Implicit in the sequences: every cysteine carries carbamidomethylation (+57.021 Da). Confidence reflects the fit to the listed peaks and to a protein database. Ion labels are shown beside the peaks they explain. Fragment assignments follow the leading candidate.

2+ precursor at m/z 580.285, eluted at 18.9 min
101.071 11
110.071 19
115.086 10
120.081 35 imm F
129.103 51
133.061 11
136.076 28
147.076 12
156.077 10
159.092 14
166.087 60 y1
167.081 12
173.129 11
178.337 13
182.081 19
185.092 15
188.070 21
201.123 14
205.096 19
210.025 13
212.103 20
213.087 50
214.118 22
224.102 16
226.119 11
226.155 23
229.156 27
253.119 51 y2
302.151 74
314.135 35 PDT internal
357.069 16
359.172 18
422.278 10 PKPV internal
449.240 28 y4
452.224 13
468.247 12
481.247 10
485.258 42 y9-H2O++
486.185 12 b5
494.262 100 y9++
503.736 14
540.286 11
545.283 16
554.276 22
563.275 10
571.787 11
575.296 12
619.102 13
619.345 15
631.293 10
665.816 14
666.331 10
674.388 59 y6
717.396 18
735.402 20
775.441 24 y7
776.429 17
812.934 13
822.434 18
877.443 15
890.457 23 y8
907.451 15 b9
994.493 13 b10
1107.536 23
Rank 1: GDPDTPKPVSF
Estimated probability: 0.99
Other candidates: none found
PTMs: none
Molecular formula: C52H78N12O18
Calculated mass: 1158.5557 Da
Bond coverage: 7 of 10
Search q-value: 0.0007
Source protein: Cathelicidin antimicrobial peptide (CAMP, P49913)
Protein's organism: Homo sapiens
Peptide ends: one end was not made by the enzyme
Order not fixed by the main ion series: G1-D2, P6-K7, P8-V9

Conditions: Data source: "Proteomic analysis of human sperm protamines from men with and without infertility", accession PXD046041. Material from Homo sapiens was analysed. Sample conditions: material: sperm; extract: acid-extracted protamines, gel bands of protamine 1 and 2. The digest was prepared with chymotrypsin. The mass spectrometer used for acquisition was Orbitrap Fusion Lumos.